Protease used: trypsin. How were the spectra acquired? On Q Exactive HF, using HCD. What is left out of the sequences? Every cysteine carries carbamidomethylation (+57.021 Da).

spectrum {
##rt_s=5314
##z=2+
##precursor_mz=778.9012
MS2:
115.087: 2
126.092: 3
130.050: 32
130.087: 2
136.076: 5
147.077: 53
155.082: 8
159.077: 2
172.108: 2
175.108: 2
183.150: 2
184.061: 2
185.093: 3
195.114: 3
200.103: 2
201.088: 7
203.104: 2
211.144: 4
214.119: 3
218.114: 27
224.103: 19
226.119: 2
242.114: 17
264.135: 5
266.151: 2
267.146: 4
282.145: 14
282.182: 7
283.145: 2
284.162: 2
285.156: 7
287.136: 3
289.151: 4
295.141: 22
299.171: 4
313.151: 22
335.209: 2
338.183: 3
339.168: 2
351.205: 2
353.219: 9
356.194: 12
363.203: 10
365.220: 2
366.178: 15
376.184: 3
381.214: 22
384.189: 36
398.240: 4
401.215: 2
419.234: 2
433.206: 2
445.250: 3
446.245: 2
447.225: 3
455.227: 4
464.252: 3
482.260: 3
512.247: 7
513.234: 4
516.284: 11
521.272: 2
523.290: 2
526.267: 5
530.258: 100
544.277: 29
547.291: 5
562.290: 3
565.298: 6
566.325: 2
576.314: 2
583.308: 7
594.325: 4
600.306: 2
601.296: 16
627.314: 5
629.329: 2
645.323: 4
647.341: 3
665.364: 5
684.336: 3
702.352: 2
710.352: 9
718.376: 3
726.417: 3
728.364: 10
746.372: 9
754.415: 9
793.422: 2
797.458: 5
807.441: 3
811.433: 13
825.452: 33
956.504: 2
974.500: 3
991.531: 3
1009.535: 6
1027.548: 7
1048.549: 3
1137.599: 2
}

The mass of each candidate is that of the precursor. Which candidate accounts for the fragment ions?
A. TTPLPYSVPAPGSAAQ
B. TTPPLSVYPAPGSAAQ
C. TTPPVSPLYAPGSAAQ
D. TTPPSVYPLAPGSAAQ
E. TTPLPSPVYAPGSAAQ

D: TTPPSVYPLAPGSAAQ.

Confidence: 99%
Ions assigned:
y1-NH3	130.050
Imm-Y	136.076
y1	147.077
PG internal	155.082
SA internal	159.077
a2	175.108
PL-CO internal	183.150
b2-H2O	185.093
PP internal	195.114
y2-H2O	200.103
y2-NH3	201.088
b2	203.104
PL internal	211.144
y2	218.114
PGS-H2O internal	224.103
APG internal	226.119
PGS internal	242.114
PSV-H2O internal	266.151
b3-H2O	282.145
PLA internal	282.182
PSV internal	284.162
GSAA internal	287.136
y3	289.151
APGS internal	313.151
y4	376.184
PPSV internal	381.214
PGSAA internal	384.189
y5	433.206
PSVY internal	447.225
y6-H2O	512.247
y6-NH3	513.234
PLAPGS internal	523.290
y6	530.258
PPSVY internal	544.277
b6-H2O	565.298
b6	583.308
y7	601.296
a7	718.376
b7-H2O	728.364
b7	746.372
y9-H2O	793.422
y9	811.433
b9	956.504
y10	974.500
b10-H2O	1009.535
b10	1027.548